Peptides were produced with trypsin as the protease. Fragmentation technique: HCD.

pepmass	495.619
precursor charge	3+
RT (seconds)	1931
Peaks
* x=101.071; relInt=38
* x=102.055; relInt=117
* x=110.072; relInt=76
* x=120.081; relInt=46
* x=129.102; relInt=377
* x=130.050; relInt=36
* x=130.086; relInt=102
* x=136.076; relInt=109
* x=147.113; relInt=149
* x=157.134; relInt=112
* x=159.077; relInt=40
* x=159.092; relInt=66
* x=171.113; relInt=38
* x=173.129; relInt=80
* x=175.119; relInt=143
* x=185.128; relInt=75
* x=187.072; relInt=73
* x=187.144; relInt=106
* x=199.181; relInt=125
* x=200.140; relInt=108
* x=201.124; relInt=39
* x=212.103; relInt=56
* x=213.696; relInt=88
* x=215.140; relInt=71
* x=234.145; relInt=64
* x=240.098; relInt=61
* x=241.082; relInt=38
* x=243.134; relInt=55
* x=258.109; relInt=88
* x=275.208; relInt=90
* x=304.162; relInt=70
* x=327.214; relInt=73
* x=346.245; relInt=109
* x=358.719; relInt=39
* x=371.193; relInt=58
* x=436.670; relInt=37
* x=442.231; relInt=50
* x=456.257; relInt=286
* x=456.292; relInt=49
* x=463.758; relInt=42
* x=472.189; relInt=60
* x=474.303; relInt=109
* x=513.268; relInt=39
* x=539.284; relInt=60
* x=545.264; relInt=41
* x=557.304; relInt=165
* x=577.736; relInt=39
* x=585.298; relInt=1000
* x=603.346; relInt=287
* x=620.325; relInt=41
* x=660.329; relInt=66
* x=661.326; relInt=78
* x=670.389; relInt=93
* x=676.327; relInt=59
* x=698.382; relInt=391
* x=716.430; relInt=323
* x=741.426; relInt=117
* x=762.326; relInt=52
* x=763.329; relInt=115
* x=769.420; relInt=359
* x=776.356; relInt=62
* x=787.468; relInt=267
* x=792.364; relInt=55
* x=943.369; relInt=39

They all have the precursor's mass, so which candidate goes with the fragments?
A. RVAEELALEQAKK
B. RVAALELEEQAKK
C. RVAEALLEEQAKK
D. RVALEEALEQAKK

The answer is A.

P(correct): 0.99
Peak annotations: {"101.07": "imm(Q)", "102.06": "imm(E)", "120.08": "b2-NH3++", "129.10": "y1-H2O", "130.09": "y1-NH3", "147.11": "y1", "157.13": "int(LA-CO)", "171.11": "int(VA)", "185.13": "int(LA)", "200.14": "int(AK)", "215.14": "int(EL-CO)", "240.10": "int(EQ-H2O)", "243.13": "int(EL)", "258.11": "int(EQ)", "275.21": "y2", "327.21": "b3", "346.25": "y3", "358.72": "y6++", "371.19": "int(LEQ)", "442.23": "int(ALEQ)", "456.26": "b4", "456.29": "y4-H2O", "474.30": "y4", "557.30": "a5", "585.30": "b5", "603.35": "y5", "670.39": "a6", "698.38": "b6", "716.43": "y6", "741.43": "a7", "769.42": "b7", "787.47": "y7"}